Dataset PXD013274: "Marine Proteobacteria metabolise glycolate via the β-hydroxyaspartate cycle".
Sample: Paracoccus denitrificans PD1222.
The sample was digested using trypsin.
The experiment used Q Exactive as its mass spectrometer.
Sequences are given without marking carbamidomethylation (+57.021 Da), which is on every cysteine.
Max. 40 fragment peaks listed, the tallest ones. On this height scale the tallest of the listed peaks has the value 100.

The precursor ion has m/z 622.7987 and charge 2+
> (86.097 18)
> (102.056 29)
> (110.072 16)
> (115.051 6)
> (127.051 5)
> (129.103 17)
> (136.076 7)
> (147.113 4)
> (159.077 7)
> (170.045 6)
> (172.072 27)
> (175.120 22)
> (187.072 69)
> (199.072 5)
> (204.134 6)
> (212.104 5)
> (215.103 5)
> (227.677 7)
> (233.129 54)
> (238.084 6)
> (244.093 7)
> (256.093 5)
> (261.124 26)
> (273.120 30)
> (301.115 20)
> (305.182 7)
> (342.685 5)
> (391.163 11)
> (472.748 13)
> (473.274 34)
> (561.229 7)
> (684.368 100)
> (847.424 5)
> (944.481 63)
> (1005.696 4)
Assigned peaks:
y1: 147.113
y2: 204.134
y3: 305.182
y5: 473.274
y7: 684.368
y7(2+): 342.685
y8: 847.424
y9: 944.481
y9(2+): 472.748
b2: 115.051
b3: 172.072
b4: 301.115
b6: 561.229
y1-H2O: 129.103
a4: 273.120
int. TG: 159.077
int. GE: 187.072
int. PN: 212.104
int. PY-CO: 233.129
int. GGE: 244.093
int. PY: 261.124
imm(E): 102.056
imm(Y): 136.076
Interpretation: GGGEPYPNPATGK
Assignment confidence: 99%
Modifications: none | Chemical formula: C54H81N15O19 | Monoisotopic mass: 1243.5833 Da | Matched intensity: 83% | Cleavages seen: 9 of 12 | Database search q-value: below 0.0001 | Protein's organism: Paracoccus denitrificans | Order not fixed by the main ion series: P7-N8, P9-A10